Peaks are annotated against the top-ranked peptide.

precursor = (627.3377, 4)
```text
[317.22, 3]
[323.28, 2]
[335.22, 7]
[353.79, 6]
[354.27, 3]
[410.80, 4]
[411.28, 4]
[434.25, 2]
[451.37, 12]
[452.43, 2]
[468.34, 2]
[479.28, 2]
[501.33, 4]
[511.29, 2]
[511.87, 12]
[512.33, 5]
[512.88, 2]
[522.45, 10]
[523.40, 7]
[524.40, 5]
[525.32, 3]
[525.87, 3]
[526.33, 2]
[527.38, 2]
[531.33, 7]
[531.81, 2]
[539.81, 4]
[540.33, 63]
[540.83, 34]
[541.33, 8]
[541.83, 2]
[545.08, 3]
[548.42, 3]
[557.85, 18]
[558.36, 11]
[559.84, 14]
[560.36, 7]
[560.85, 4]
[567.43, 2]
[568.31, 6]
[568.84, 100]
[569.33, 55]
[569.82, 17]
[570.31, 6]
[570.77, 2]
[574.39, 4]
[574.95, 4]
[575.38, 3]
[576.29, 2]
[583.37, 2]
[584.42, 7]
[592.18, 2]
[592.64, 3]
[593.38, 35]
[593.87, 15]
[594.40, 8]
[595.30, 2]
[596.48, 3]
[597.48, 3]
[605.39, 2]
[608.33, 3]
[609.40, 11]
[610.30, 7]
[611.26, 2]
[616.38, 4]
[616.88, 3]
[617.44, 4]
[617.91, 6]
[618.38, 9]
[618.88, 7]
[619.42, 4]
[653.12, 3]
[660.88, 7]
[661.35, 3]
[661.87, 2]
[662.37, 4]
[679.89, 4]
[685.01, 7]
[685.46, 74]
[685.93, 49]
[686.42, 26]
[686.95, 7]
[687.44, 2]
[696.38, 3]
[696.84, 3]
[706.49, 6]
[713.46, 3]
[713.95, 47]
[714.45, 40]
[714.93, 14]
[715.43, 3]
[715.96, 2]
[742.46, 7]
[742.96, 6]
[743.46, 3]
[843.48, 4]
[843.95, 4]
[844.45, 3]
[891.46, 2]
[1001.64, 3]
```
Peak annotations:
m/z 451.37: y1+ +K[iTRAQ8plex]
m/z 522.45: y2+ +A
m/z 609.40: y3+ +S
m/z 706.49: y4+ +P
m/z 540.83: y8++
m/z 569.33: y9++ +G
m/z 468.34: b1+ +[iTRAQ8plex]-Y
m/z 567.43: b2+ +V
m/z 1001.64: b6+
m/z 557.85: b7++ +L
m/z 685.46: b10++ +AAL
m/z 713.95: b11++ +G
m/z 452.43: y1+ isotope
Best hit: [iTRAQ8plex]-YVASYLLAALGGN[Deamidated]SN[Deamidated]PSAK[iTRAQ8plex], likely, 65% or [iTRAQ8plex]-YVASYLLAALGGN[Deamidated]SNPSAK[iTRAQ8plex] picked at isotope +1, long shot, 25%
Either deamidation, or the instrument picked a heavier isotope.

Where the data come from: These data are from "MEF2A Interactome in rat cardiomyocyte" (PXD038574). Sample origin: Rattus norvegicus. Recorded for this sample: strain: Sprague Dawley; material: primary neonatal cardiomyocytes; treatment: anti-Flag immunoprecipitation; medium: DMEM/F12 with 10% fetal bovine serum; mixed conditions: 3 Flag-MEF2A transfected and 3 non-transfected control IPs. The digesting enzyme was trypsin. Instrument: Orbitrap Fusion (fragmentation by CID). The fragment scans are low resolution (about ±0.5 m/z).